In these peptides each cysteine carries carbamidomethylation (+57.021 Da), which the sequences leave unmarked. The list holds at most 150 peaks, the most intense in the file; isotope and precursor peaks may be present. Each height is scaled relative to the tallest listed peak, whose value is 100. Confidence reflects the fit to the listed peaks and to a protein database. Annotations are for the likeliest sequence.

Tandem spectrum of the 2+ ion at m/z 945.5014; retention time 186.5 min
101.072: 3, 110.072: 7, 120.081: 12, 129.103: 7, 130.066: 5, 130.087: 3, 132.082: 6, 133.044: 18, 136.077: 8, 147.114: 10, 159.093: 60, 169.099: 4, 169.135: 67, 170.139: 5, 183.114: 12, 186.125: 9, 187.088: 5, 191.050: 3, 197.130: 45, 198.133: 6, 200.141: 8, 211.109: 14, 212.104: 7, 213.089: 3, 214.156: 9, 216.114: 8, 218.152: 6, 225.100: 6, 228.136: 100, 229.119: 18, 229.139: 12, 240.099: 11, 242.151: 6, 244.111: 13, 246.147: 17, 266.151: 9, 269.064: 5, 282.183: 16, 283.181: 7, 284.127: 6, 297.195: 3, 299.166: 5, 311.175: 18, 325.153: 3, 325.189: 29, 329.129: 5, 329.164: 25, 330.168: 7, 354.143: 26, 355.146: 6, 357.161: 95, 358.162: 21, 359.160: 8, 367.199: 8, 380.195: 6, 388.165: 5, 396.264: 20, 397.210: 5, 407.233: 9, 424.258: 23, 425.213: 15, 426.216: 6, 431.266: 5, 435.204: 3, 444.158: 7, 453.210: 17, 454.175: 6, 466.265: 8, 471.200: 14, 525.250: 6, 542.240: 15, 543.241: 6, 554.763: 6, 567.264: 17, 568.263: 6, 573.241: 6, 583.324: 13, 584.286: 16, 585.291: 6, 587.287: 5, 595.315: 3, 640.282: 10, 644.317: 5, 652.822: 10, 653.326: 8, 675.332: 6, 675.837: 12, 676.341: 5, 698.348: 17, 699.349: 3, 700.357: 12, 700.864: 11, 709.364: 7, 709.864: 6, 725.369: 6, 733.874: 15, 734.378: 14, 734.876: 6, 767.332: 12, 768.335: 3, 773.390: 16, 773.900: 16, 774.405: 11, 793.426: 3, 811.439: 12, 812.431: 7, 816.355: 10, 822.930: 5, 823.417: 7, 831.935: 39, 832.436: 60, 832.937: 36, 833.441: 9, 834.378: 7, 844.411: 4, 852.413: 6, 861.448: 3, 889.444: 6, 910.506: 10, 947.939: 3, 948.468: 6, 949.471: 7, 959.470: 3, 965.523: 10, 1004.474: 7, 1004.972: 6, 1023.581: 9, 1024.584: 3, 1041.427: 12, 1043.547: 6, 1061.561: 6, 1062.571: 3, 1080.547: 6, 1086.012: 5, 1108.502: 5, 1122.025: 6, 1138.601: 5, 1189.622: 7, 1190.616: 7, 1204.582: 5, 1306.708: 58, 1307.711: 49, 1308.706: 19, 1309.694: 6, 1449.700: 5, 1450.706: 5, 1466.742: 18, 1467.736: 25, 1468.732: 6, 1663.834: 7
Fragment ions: 246.147 y(2); 583.324 y(5); 698.348 y(6); 811.439 y(7); 910.506 y(8); 1023.581 y(9); 1306.708 y(12); 1466.742 y(13); 733.874 y(13)²⁺; 831.935 y(15)²⁺; 228.136 b(2); 325.189 b(3); 424.258 b(4); 584.286 b(5); 822.930 b(15)²⁺; 229.119 y(2)-NH3; 793.426 y(7)-H2O; 823.417 y(15)-NH3²⁺; 211.109 b(2)-NH3; 407.233 b(4)-NH3; 567.264 b(5)-NH3; 1061.561 b(10)-H2O; 200.141 a(2); 297.195 a(3); 396.264 a(4); 284.127 PAD internal; 311.175 NPV internal; 329.129 CPA internal; 357.161 PVC internal; 397.210 PADL internal; 444.158 CPAD internal; 453.210 IDHS internal; 525.250 PVCPA internal; 640.282 PVCPAD internal; 101.072 imm(Q); 110.072 imm(H); 133.044 imm(C(cam)); 229.139 b(2) M+1; 358.162 PVC internal M+1; 568.263 b(5)-NH3 M+1; 585.291 b(5) M+1; 699.349 y(6) M+1; 734.378 y(13)²⁺ M+1; 734.876 y(13)²⁺ M+2; 832.436 y(15)²⁺ M+1; 832.937 y(15)²⁺ M+2; 833.441 y(15)²⁺ M+3; 1024.584 y(9) M+1; 1062.571 b(10)-H2O M+1; 1307.711 y(12) M+1; 1308.706 y(12) M+2; 1467.736 y(13) M+1; 1468.732 y(13) M+2
Sequences that fit:
1. INPVCPADLVIDHSIQV 99%
Modifications: only the fixed ones | Monoisotopic mass: 1888.9717 Da | Protein: Cytoplasmic aconitate hydratase (ACO1, P21399) | Protein positions: 114-130 | Residues whose order the peaks leave open: I1-N2, P6-D8, H13-I15, Q16-V17

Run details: The sample is from Homo sapiens. Recorded for this sample: method: Q Exactive, LC-MS/MS. Acquired with HCD fragmentation.